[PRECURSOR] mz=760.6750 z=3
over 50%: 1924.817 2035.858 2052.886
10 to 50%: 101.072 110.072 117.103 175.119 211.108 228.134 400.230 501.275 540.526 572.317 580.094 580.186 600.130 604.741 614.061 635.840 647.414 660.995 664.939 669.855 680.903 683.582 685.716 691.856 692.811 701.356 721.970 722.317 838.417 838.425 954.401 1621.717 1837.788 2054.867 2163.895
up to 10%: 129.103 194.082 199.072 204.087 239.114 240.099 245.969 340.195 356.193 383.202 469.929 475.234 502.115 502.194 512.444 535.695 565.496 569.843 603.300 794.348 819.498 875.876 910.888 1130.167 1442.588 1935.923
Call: VQQSSESSTSSPSQHEATPGAR + a sodium ion in place of a proton (+21.982 Da) (site open)
Confidence: 0.40
Runners-up: something else (confidence 0.60)
Ion assignments: 101.072 Q immonium, 110.072 H immonium, 175.119 y1, 211.108 b2-NH3, 228.134 b2, 356.193 b3, 383.202 y4-NH3, 400.230 y4, 475.234 y9-NH3++, 501.275 y5, 572.317 y6, 701.356 y7, 838.417 y8, 875.876 y17++, 910.888 y18-NH3++, 954.401 y19-NH3++, 1442.588 b14, 1837.788 y18, 1924.817 y19, 2035.858 y20-NH3, 2052.886 y20, 2163.895 y21-NH3

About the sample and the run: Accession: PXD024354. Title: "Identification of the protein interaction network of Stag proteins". Sample organism: Homo sapiens. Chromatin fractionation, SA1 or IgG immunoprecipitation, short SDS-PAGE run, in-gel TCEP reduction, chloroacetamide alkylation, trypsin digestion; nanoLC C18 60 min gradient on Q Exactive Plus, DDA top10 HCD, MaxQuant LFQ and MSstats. The sample: strain: HCT116 RAD21-mAID-mClover OsTIR1; material: chromatin-bound protein immunoprecipitate. The peptides result from digestion with trypsin. Fragment peaks have been charge-reduced to 1+ wherever their charge could be determined.